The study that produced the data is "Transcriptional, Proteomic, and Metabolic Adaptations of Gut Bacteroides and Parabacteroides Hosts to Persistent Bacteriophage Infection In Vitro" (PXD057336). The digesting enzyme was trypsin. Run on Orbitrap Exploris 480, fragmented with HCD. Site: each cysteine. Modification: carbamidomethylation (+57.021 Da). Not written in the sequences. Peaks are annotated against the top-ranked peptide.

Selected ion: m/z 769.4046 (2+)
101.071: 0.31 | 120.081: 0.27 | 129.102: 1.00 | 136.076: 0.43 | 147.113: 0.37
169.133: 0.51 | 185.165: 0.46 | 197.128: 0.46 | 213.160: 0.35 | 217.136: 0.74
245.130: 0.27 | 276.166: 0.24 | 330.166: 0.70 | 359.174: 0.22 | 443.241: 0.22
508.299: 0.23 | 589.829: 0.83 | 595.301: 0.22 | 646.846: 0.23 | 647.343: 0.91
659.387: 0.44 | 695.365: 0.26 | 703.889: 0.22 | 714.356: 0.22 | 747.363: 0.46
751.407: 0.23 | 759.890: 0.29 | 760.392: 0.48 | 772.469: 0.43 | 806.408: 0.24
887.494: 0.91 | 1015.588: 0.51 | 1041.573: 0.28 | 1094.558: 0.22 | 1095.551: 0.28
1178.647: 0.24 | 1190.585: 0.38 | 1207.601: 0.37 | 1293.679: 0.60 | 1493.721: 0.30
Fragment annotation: immonium Y = 136.076, int. LV-CO = 185.165, int. LV = 213.160, a2 = 217.136, b2 = 245.130, y2 = 276.166, y9^2 = 508.299, y10^2 = 589.829, y11^2 = 647.343, y6 = 659.387, y12-NH3^2 = 695.365, y12^2 = 703.889, p-H2O^2 = 760.392, y7 = 772.469, y8 = 887.494, y9 = 1015.588, y10 = 1178.647, y11 = 1293.679
Interpretation: MIN(deam)YKDLGLVNTR
Est. probability: 99%
Elemental formula: C67H112N18O21S
Calculated mass: 1536.7970 Da
Error: -1.5 ppm
Intensity explained: 52%
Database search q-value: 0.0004
Neutral mass: 1536.795 Da
Order not shown by the fragments: G8-N11, T12-R13